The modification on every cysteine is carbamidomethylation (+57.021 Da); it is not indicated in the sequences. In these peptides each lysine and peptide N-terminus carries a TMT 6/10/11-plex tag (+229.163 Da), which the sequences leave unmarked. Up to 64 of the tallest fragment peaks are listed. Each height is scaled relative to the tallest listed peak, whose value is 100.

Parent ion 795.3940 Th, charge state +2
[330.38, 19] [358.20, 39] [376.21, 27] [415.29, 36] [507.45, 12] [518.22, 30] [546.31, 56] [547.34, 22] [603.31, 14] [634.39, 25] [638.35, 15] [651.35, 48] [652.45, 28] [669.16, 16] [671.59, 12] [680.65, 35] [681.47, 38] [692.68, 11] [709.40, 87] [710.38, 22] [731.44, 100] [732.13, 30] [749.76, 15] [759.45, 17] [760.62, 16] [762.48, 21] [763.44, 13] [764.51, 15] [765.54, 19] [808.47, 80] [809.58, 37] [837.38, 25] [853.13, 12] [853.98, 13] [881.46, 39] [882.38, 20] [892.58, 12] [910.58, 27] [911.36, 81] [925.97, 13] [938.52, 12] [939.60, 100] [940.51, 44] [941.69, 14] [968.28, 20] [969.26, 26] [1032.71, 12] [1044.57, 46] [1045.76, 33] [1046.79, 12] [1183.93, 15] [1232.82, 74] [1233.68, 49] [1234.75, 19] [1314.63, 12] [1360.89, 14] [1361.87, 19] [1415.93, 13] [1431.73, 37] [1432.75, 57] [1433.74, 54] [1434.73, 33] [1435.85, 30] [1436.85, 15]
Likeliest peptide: QGMYVMPFMTR
ID confidence: 99%
Modifications: only the fixed ones
Molecular formula: C68[13C]4H113N16[15N]O17S3
Calculated mass: 1588.7767 Da
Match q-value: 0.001
Protein match: Photosystem II CP47 reaction center protein (PCAL00307_LOCUS18844, A0A7S4ECA0)
Protein positions: 58-68
Taxon: Pelagomonas calceolata
Precursor neutral mass: 1588.773 Da
Order not shown by the fragments: P7-M9, T10-R11
Assignments:
[330.38, 19](a1) [358.20, 39](b1) [376.21, 27](unassigned) [415.29, 36](b2) [507.45, 12](unassigned) [518.22, 30](a3) [546.31, 56](b3) [547.34, 22](b3 isotope) [603.31, 14](unassigned) [634.39, 25](y5-NH3) [638.35, 15](unassigned) [651.35, 48](y5) [652.45, 28](unassigned) [669.16, 16](unassigned) [671.59, 12](unassigned) [680.65, 35](unassigned) [681.47, 38](unassigned) [692.68, 11](unassigned) [709.40, 87](b4) [710.38, 22](b4 isotope) [731.44, 100](unassigned) [732.13, 30](unassigned) [749.76, 15](unassigned) [759.45, 17](unassigned) [760.62, 16](unassigned) [762.48, 21](unassigned) [763.44, 13](unassigned) [764.51, 15](unassigned) [765.54, 19](unassigned) [808.47, 80](b5) [809.58, 37](b5 isotope) [837.38, 25](unassigned) [853.13, 12](unassigned) [853.98, 13](unassigned) [881.46, 39](y7) [882.38, 20](y7 isotope) [892.58, 12](unassigned) [910.58, 27](unassigned) [911.36, 81](unassigned) [925.97, 13](unassigned) [938.52, 12](unassigned) [939.60, 100](b6) [940.51, 44](b6 isotope) [941.69, 14](unassigned) [968.28, 20](unassigned) [969.26, 26](unassigned) [1032.71, 12](unassigned) [1044.57, 46](y8) [1045.76, 33](y8 isotope) [1046.79, 12](unassigned) [1183.93, 15](unassigned) [1232.82, 74](unassigned) [1233.68, 49](unassigned) [1234.75, 19](unassigned) [1314.63, 12](b9) [1360.89, 14](unassigned) [1361.87, 19](unassigned) [1415.93, 13](unassigned) [1431.73, 37](unassigned) [1432.75, 57](unassigned) [1433.74, 54](unassigned) [1434.73, 33](unassigned) [1435.85, 30](unassigned) [1436.85, 15](unassigned)

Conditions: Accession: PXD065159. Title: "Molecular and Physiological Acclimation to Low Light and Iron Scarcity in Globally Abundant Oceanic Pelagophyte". The biological material was derived from Pelagomonas calceolata. Sample details: strain: CCMP1756; material: cells; medium: Aquil synthetic seawater; mixed conditions: iron replete, deplete and resupply at high and low light, day and night, plus pooled reference; fraction: 10. Digestion was done with trypsin. Fragmentation: CID; instrument: LTQ Orbitrap Velos. The fragment scans are low resolution (about ±0.5 m/z).